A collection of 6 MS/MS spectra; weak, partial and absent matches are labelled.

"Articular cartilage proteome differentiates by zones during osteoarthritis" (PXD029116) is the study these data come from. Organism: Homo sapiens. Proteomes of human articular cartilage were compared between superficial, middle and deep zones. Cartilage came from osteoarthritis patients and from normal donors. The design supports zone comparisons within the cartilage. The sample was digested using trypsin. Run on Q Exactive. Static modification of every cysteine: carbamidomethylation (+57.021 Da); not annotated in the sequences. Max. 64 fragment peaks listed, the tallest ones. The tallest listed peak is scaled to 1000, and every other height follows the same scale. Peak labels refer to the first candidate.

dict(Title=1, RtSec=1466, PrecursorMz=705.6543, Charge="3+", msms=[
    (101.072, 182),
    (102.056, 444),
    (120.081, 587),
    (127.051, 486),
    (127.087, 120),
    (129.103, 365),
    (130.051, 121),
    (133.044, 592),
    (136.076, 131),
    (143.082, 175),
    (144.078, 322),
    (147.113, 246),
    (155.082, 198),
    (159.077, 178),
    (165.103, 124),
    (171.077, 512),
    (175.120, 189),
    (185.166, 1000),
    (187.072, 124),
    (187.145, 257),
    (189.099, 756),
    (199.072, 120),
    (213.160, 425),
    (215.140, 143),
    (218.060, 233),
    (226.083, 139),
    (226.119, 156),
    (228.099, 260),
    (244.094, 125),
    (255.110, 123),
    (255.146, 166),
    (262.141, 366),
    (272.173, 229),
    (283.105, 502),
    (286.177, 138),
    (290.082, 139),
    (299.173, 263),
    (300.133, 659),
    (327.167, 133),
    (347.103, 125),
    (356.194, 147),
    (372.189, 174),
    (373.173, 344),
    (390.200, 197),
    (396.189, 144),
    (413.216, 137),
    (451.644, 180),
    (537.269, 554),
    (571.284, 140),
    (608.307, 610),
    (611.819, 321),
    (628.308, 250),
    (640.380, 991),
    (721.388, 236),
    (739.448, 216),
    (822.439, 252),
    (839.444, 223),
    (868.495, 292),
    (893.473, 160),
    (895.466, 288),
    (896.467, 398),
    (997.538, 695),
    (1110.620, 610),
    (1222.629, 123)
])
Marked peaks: 147.113 = y1 +K, 262.141 = y2 +D, 390.200 = y3 +Q, 537.269 = y4 +F, 608.307 = y5 +A, 721.388 = y6 +L, 822.439 = y7 +T, 893.473 = y8 +A, 213.160 = b2 +LV, 129.103 = y1-18, 372.189 = y3-18, 373.173 = y3-17, 185.166 = a2, 286.177 = int(ATL), 347.103 = int(DAC), 101.072 = immonium Q, 102.056 = immonium E, 120.081 = immonium F, 133.044 = immonium C(cam)
Sequence: LVSTEDACGCEATLAFQDK
Match probability: 99%

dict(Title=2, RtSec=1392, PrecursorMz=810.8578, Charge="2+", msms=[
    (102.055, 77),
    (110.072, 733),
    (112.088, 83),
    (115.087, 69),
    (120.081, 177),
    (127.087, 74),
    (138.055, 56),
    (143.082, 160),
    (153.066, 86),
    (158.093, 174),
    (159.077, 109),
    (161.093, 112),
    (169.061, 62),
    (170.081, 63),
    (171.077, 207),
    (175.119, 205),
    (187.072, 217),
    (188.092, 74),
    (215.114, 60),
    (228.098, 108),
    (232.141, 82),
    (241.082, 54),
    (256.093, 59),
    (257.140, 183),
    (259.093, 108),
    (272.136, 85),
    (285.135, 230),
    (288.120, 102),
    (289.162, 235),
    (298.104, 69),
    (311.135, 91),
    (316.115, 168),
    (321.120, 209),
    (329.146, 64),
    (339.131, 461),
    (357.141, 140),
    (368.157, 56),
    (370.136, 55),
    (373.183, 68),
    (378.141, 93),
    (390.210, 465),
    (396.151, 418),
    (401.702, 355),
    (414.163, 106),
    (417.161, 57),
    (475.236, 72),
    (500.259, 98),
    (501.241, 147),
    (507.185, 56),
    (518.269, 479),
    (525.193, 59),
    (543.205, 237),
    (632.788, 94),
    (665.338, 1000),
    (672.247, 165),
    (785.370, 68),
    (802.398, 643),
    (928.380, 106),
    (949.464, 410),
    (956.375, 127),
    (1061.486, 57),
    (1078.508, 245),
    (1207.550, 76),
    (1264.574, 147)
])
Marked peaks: 175.119 = y1 +R, 232.141 = y2 +G, 289.162 = y3 +G, 390.210 = y4 +T, 518.269 = y5 +Q, 665.338 = y6 +F, 802.398 = y7 +H, 401.702 = y7^2+, 949.464 = y8 +F, 475.236 = y8^2+, 1078.508 = y9 +E, 1207.550 = y10 +E, 1264.574 = y11 +G, 632.788 = y11^2+, 169.061 = b2 +(-17.03)-QG, 256.093 = b3 +S, 357.141 = b4 +T, 414.163 = b5 +G, 543.205 = b6 +E, 672.247 = b7 +E, 956.375 = b9 +FH, 158.093 = y1-17, 215.114 = y2-17, 272.136 = y3-17, 373.183 = y4-17, 500.259 = y5-18, 501.241 = y5-17, 785.370 = y7-17, 1061.486 = y9-17, 339.131 = b4-18, 396.151 = b5-18, 525.193 = b6-18, 228.098 = a3, 329.146 = a4, 928.380 = a9, 159.077 = int(TG), 187.072 = int(GE), 241.082 = int(EE-18), 257.140 = int(FH-28), 259.093 = int(EE), 285.135 = int(FH), 288.120 = int(TGE), 298.104 = int(GEE-18), 316.115 = int(GEE), 417.161 = int(TGEE), 102.055 = immonium E, 110.072 = immonium H, 112.088 = immonium R-17, 120.081 = immonium F
Sequence: (-17.03)-QGSTGEEFHFQTGGR
Match probability: 99%

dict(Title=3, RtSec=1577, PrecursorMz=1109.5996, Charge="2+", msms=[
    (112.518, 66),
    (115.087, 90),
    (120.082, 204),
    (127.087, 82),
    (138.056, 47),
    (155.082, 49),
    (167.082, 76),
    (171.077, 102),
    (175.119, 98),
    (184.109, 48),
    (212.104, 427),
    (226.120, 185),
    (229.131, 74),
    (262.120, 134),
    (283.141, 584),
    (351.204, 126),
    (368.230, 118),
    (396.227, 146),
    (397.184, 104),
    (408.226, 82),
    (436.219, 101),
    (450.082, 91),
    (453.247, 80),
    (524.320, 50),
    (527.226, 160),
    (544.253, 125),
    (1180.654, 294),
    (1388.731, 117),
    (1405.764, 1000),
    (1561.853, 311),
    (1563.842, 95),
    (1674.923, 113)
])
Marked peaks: 175.119 = y1 +R, 1180.654 = y9, 1405.764 = y11 +PQ, 1561.853 = y13 +GV, 1674.923 = y14 +I, 262.120 = b2 +FN, 544.253 = b5 +PNA, 1388.731 = y11-17, 527.226 = b5-17, 184.109 = int(NP-28), 212.104 = int(NP), 226.120 = int(PQ), 283.141 = int(PNA), 396.227 = int(PNAI), 397.184 = int(NPNA), 453.247 = int(PNAIG), 120.082 = immonium F
Sequence: FNPNAIGVPQPYLNKLNYR
Match probability: 90%

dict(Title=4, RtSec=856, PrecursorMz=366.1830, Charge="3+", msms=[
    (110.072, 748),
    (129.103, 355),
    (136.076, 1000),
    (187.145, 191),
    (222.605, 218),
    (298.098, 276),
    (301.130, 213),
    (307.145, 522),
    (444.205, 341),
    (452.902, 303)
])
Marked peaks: 307.145 = y2 +CK, 444.205 = y3 +H, 222.605 = y3^2+, 129.103 = y1-18, 298.098 = int(HC), 301.130 = int(YH), 110.072 = immonium H, 136.076 = immonium Y
Sequence: KM(+15.99)TLYHCK
Match probability: 90%

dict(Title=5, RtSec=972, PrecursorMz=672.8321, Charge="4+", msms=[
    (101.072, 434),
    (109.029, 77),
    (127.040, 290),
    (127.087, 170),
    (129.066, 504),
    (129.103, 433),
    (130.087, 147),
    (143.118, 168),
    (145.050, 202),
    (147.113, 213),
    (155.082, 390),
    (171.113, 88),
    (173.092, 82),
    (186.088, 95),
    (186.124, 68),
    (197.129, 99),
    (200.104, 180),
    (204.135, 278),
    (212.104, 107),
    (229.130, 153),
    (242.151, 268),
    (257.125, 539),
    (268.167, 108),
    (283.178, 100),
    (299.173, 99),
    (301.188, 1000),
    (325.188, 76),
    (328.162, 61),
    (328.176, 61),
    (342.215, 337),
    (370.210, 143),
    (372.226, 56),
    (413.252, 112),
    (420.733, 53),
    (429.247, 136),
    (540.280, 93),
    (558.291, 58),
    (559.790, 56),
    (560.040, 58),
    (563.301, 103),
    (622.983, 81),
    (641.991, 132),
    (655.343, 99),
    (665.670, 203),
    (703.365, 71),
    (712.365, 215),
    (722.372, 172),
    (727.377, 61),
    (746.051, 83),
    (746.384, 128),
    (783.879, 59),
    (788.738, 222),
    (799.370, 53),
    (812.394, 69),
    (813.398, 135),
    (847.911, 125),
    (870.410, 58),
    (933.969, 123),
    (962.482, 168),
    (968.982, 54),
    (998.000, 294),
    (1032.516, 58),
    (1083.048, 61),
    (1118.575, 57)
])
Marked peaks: no assignments
Sequence: no reliable match

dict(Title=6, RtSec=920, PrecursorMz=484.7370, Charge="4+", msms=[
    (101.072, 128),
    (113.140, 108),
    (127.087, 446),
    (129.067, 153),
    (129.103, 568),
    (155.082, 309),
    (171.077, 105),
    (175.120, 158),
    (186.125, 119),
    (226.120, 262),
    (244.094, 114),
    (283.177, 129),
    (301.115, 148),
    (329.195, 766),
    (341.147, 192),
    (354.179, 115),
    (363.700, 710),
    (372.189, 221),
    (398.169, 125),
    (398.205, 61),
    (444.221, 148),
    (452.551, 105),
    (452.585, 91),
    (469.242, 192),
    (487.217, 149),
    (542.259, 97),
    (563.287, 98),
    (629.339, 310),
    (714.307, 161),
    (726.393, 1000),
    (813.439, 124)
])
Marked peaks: no assignments
Sequence: none found